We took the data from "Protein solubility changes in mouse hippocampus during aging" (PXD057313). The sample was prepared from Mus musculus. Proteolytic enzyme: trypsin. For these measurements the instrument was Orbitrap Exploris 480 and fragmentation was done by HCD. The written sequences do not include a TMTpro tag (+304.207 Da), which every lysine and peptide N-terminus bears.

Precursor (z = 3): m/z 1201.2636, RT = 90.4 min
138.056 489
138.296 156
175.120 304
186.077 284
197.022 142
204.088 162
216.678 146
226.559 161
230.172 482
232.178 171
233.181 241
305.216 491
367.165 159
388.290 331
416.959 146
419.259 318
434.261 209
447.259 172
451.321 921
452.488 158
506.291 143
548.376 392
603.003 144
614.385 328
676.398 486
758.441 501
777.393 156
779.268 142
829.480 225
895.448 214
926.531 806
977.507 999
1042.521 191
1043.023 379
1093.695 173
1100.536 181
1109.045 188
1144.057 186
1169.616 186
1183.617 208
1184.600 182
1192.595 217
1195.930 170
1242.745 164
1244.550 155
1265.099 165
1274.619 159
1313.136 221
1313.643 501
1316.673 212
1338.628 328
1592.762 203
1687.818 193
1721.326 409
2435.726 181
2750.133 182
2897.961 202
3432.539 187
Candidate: NSGIWDSPELDRNPAEEASSSEPAGSYK [0.90]
Modified residues: only the fixed ones
Chemical formula: C142[13C]14H239N37[15N]4O56
Calculated mass: 3600.7465 Da
Bond coverage: 11 of 27
From protein: Rho guanine nucleotide exchange factor 11 (Arhgef11, Q68FM7)
Residues: 1320-1347
Order not fixed by the main ion series: G3-I4, W5-D6, S7-D11, R12-A18, S19-E22, G25-S26
Ions assigned:
ion	m/z
tag ion	305.216
b1	419.259
y1	451.321
b2	506.291
y2	614.385
b4	676.398
y4	758.441
y5	829.480
y6	926.531
b6	977.507
y17++	1042.521
y17++ isotope	1043.023
b21-H2O++	1265.099
y22++	1313.136
y22++ isotope	1313.643
y10	1316.673
b22++	1338.628